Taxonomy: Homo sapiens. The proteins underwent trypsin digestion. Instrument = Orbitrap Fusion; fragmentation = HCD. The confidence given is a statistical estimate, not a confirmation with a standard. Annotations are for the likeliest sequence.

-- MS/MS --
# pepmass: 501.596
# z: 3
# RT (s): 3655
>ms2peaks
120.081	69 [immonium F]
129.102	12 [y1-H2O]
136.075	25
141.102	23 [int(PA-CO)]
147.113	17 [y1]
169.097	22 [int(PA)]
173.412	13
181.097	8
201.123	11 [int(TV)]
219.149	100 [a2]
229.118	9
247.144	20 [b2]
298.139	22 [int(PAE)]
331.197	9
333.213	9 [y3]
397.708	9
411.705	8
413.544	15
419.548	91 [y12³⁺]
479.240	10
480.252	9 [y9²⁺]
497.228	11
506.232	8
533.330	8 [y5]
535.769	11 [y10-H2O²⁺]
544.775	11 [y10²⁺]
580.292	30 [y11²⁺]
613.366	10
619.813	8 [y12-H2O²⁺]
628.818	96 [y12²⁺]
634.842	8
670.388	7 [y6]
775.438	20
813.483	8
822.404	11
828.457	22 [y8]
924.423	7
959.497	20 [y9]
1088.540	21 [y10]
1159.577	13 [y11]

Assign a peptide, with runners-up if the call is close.
#1 FVPAEMGTHTVSVK - confident